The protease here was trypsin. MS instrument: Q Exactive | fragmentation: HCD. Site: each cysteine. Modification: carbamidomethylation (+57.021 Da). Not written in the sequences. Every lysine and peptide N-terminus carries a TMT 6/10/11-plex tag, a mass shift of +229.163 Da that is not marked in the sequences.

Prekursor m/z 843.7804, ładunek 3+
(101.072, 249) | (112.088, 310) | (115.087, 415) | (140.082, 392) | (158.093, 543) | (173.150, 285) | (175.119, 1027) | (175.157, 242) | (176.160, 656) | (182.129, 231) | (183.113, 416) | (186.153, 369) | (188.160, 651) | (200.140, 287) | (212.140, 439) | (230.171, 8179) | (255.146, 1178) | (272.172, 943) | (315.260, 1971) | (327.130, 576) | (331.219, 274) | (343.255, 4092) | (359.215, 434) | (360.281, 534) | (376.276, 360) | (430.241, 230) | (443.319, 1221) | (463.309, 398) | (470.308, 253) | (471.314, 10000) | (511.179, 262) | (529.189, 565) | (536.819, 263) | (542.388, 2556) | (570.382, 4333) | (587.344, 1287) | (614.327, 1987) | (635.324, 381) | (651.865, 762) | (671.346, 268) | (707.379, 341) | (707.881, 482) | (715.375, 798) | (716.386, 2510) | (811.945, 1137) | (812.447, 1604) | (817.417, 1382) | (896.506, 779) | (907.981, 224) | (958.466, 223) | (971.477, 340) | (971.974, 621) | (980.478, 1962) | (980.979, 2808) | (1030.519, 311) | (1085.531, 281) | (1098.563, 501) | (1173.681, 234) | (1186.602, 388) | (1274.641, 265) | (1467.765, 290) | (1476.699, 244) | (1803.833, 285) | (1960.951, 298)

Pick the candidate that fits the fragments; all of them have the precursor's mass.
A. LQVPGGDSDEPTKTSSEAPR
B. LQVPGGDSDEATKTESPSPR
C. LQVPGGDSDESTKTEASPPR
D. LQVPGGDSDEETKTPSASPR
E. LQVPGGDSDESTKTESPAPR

Candidate D: LQVPGGDSDEETKTPSASPR. b and y ions matched in the spectrum: 11 for A, 11 for B, 11 for C, 18 for D and 11 for E.

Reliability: firm
Marked peaks: y1 (175.119); y2 (272.172); y4 (430.241); y6 (614.327); y7 (715.375); y8(2+) (536.819); y9 (1173.681); y9(2+) (587.344); y10(2+) (651.865); y11(2+) (716.386); y13(2+) (817.417); y17(2+) (980.478); b1 (343.255); b2 (471.314); b3 (570.382); b7 (896.506); b9 (1098.563); b13(2+) (907.981); y1-NH3 (158.093); y2-NH3 (255.146); y11-H2O(2+) (707.379); y17-H2O(2+) (971.477); y17-NH3(2+) (971.974); y19-NH3(2+) (1085.531); a1 (315.260); a2 (443.319); a3 (542.388); int PGGD (327.130); int PGGDSD (529.189); Imm-Q (101.072); Imm-R-NH3 (112.088); intact tag (230.171); y11-H2O(2+) iso1 (707.881); y17(2+) iso1 (980.979)